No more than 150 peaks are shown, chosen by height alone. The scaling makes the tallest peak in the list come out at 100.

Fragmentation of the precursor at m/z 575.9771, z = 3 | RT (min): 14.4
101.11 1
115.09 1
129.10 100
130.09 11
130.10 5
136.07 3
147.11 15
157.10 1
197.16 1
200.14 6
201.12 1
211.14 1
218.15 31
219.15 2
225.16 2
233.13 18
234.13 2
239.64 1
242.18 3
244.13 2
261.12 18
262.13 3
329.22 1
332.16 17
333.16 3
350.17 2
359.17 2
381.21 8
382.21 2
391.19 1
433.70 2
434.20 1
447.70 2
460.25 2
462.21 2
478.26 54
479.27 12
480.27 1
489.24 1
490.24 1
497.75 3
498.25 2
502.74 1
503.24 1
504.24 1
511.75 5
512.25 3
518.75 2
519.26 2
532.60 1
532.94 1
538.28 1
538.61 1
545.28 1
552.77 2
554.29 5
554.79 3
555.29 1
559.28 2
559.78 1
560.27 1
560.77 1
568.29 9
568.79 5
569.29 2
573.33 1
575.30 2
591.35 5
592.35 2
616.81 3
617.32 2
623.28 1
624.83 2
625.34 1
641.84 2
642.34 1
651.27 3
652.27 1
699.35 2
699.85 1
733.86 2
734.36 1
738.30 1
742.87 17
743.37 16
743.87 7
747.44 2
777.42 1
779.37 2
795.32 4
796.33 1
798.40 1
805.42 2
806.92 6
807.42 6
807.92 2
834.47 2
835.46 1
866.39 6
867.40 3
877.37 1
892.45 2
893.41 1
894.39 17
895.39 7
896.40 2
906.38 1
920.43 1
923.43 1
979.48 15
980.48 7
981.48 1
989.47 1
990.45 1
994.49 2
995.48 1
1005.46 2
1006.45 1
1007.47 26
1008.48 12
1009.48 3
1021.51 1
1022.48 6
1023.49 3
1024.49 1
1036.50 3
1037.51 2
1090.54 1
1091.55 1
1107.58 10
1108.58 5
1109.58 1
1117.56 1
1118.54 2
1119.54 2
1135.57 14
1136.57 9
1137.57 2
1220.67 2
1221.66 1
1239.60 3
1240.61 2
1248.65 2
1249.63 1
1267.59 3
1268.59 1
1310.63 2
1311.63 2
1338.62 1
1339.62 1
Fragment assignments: 147.11 y1 +K; 218.15 y2 +A; 381.21 y3 +Y; 478.26 y4 +P; 239.64 y4++; 591.35 y5 +I; 747.44 y7 +GV; 834.47 y8 +S; 641.84 y11++ +RYE; 699.35 y12++ +D; 742.87 y13++ +S; 806.92 y14++ +K; 538.28 y14+++; 242.18 b2 +IK; 329.22 b3 +S; 892.45 b7; 979.48 b8 +S; 490.24 b8++; 1036.50 b9 +G; 518.75 b9++; 1135.57 b10 +V; 568.29 b10++; 1248.65 b11 +I; 624.83 b11++; 129.10 y1-H2O; 130.09 y1-NH3; 200.14 y2-H2O; 201.12 y2-NH3; 460.25 y4-H2O; 733.86 y13-H2O++; 798.40 y14-NH3++; 225.16 b2-NH3; 1117.56 b10-H2O; 1118.54 b10-NH3; 559.28 b10-H2O++; 1107.58 a10; 1220.67 a11; 157.10 int. GV; 211.14 int. IP; 233.13 int. PY-CO; 244.13 int. SGV; 261.12 int. PY; 332.16 int. PYA; 359.17 int. SDR; 101.11 imm. K; 136.07 imm. Y; 130.10 y1-H2O isotope; 219.15 y2 isotope; 234.13 int. PY-CO isotope; 262.13 int. PY isotope; 333.16 int. PYA isotope; 382.21 y3 isotope; 479.27 y4 isotope; 480.27 y4 2nd isotope; 519.26 b9++ isotope; 538.61 y14+++ isotope; 559.78 b10-H2O++ isotope; 568.79 b10++ isotope; 569.29 b10++ 2nd isotope; 592.35 y5 isotope; 625.34 b11++ isotope; 642.34 y11++ isotope; 699.85 y12++ isotope; 743.37 y13++ isotope; 743.87 y13++ 2nd isotope; 807.42 y14++ isotope; 807.92 y14++ 2nd isotope; 980.48 b8 isotope; 981.48 b8 2nd isotope; 1037.51 b9 isotope; 1108.58 a10 isotope; 1109.58 a10 2nd isotope; 1119.54 b10-NH3 isotope; 1136.57 b10 isotope; 1137.57 b10 2nd isotope; 1221.66 a11 isotope
Top hit: IKSDRYESGVIPYAK
Match confidence: 99%
Modified residues: none
Calculated mass: 1724.9097 Da
Error: -0.2 ppm
Matched intensity: 73%
Bond coverage: 12 of 14
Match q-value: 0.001
Organism: Phaeodactylum tricornutum
Neutral mass: 1724.909 Da

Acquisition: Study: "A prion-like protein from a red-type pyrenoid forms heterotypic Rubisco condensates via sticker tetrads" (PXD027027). Sample: Phaeodactylum tricornutum CCAP 1055/1. Experimental condition: strain: CCAP 1055/1; material: cells, soluble lysate fraction; extract: anti-Rubisco co-immunoprecipitation; treatment: DSP crosslinking. Proteins were proteolysed with trypsin. Recorded with HCD fragmentation (instrument: Q Exactive).